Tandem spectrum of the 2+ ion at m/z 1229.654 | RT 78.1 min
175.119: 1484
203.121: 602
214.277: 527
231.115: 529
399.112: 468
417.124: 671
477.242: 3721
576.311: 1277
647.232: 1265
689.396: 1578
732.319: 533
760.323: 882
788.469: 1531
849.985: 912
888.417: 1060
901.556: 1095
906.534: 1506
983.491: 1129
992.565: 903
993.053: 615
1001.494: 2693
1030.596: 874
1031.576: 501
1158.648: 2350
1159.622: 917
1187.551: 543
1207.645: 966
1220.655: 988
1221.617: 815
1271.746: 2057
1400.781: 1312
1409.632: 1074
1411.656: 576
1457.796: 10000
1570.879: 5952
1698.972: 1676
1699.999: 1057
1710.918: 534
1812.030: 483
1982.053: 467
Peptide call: VMEDGDLKIGEIQEIVLVGGSTR (prob. 0.90)
Calculated monoisotopic mass: 2457.2785 Da
Bond coverage: 16 of 22
Protein match: Uncharacterized protein (DPMN_156142, A0A9D4FP92)
Organism: Dreissena polymorpha
Observed mass: 2457.293 Da
Residues whose order the peaks leave open: V1-M2, E3-D4, G5-D6, G19-T22
Peak labels:
- 175.119: y1 +R
- 477.242: y5
- 576.311: y6 +V
- 689.396: y7 +L
- 788.469: y8 +V
- 901.556: y9 +I
- 1030.596: y10 +E
- 1158.648: y11 +Q
- 1271.746: y12 +I
- 1400.781: y13 +E
- 1457.796: y14 +G
- 1570.879: y15 +I
- 1698.972: y16 +K
- 849.985: y16²⁺
- 1812.030: y17 +L
- 906.534: y17²⁺
- 992.565: y19²⁺ +GD
- 231.115: b2 +VM
- 647.232: b6
- 760.323: b7 +L
- 888.417: b8 +K
- 1001.494: b9 +I
- 1187.551: b11 +GE
- 1982.053: b18
- 983.491: b9-H2O
- 1411.656: b13-NH3
- 203.121: a2
- 732.319: a7
- 1220.655: p-H2O²⁺
- 417.124: internal-EDGD

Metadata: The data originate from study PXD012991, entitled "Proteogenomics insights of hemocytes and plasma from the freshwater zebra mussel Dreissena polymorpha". The material is from Dreissena polymorpha. Enzymatic digestion was performed using trypsin. Instrument of acquisition: Q Exactive.